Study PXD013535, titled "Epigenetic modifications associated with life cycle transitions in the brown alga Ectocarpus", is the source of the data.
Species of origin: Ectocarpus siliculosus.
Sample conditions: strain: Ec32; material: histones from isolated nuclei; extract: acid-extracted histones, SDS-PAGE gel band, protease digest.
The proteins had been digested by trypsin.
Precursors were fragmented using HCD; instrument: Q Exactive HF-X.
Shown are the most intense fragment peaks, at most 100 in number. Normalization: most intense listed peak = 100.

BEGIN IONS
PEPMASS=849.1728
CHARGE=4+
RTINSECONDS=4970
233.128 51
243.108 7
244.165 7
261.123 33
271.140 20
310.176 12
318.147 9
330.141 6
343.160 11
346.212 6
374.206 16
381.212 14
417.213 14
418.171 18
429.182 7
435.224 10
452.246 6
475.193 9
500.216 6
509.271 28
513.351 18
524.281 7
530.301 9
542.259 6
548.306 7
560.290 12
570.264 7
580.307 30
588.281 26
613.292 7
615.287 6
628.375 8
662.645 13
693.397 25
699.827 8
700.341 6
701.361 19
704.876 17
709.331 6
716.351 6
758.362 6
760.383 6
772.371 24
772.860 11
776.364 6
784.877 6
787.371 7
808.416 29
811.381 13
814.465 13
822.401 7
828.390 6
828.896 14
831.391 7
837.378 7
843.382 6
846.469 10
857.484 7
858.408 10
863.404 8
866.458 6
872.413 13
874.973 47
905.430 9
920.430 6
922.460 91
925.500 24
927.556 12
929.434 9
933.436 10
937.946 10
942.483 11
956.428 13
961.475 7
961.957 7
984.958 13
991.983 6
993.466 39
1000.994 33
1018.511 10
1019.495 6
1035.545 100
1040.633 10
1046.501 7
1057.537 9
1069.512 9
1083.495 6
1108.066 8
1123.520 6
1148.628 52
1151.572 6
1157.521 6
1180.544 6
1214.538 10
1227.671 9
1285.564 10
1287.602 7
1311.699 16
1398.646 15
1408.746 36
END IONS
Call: AAQM[+15.9949]GILAMM[+15.9949]VHEQLSNQPYIINDLAGAAYK, probability 55% or AAQM[+15.9949]GILAM[+15.9949]MVHEQLSNQPYIINDLAGAAYK, probability 45%
Protein match: Light harvesting complex protein (LHCP6, D7FNP8); Protein positions: 147-177; Precursor neutral mass: 3392.662 Da
Interpreted peaks under the best match: internal PY-CO = 233.128, internal NQ = 243.108, internal PY = 261.123, b3 = 271.140, y2 = 310.176, internal M[+15.9949]GI = 318.147, internal SNQ = 330.141, internal IND = 343.160, internal PYI = 374.206, y3 = 381.212, b4 = 418.171, y4-NH3 = 435.224, y4 = 452.246, b5 = 475.193, y5 = 509.271, b6-CH4SO = 524.281, b6-H2O = 570.264, y6 = 580.307, b6 = 588.281, y7 = 693.397, b7 = 701.361, y13++ = 704.876, y8 = 808.416, b15++ = 828.896, b16-H2O++ = 863.404, b16++ = 872.413, y9-NH3 = 905.430, b17-H2O++ = 920.430, y9 = 922.460, b17++ = 929.434, b18-NH3++ = 984.958, b18++ = 993.466, y10-NH3 = 1018.511, y10 = 1035.545, b20++ = 1123.520, y11 = 1148.628, y12 = 1311.699, y13 = 1408.746